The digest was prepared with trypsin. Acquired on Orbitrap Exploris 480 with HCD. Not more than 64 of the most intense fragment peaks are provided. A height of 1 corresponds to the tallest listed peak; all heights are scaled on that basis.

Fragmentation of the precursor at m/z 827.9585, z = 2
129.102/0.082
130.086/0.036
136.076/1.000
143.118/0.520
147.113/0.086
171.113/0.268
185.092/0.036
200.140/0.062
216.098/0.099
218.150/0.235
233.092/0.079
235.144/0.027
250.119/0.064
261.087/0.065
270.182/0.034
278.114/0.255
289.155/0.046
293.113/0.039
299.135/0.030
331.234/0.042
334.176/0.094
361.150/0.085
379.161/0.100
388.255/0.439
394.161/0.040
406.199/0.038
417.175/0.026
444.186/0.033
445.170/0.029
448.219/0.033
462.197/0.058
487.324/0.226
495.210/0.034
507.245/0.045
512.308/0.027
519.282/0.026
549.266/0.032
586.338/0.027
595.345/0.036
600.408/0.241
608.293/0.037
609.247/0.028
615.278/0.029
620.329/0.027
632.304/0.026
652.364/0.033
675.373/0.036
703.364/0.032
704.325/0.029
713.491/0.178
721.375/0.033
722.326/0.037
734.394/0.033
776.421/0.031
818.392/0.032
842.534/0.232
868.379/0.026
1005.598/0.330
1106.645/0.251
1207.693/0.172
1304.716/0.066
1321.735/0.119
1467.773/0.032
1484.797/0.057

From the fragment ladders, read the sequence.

Neutral precursor mass: 1653.902 Da, from m/z 827.9585 at charge 2+.

y series, read from the C-terminus, starting from water plus a proton (19.018):
y1 147.113: +128.095 = K
y2 218.150: +71.037 = A
y3 331.234: +113.084 = L/I
y4 388.255: +57.021 = G
y5 487.324: +99.069 = V
y6 600.408: +113.084 = L/I
y7 713.491: +113.083 = L/I
y8 842.534: +129.043 = E
y9 1005.598: +163.064 = Y
y10 1106.645: +101.047 = T
y11 1207.693: +101.048 = T
y12 1321.735: +114.042 = N
y13 1484.797: +163.062 = Y
From the final y ion to the full peptide (MH+): 170.11 = a gap, perhaps A + V, or G + L/I

Beginning at a proton (1.007), read the b ions from the N-terminus:
b2 171.113: +170.106 = a gap, perhaps A + V, or G + L/I
b3 334.176: +163.063 = Y
b4 448.219: +114.043 = N
b5 549.266: +101.047 = T

Together the steps give <170.106>YNTTYELLVGLAK, with each open stretch written as its mass. I and L are not distinguished.

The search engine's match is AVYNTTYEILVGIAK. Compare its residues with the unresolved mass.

Gap 170.106 -> AV (170.106)
Its calculated mass is 1653.898 Da, and the precursor gives 1653.902.

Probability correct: 0.99
Ion assignments: 147.113: y1+, 218.150: y2+, 331.234: y3+, 388.255: y4+, 487.324: y5+, 600.408: y6+, 713.491: y7+, 842.534: y8+, 1005.598: y9+, 1106.645: y10+, 1207.693: y11+, 1321.735: y12+, 1484.797: y13+, 171.113: b2+, 334.176: b3+, 448.219: b4+, 549.266: b5+, 129.102: y1-H2O+, 130.086: y1-NH3+, 200.140: y2-H2O+, 595.345: y11-H2O++, 1304.716: y12-NH3+, 652.364: y12-H2O++, 1467.773: y13-NH3+, 734.394: y13-NH3++, 632.304: b6-H2O+, 143.118: a2+, 216.098: int. NT, 250.119: int. YN-CO, 270.182: int. LVG, 278.114: int. YN, 293.113: int. YE, 361.150: int. YNT-H2O, 379.161: int. YNT, 394.161: int. TYE, 406.199: int. YEI, 495.210: int. TTYE, 507.245: int. TYEI, 519.282: int. YEIL, 136.076: Imm-Y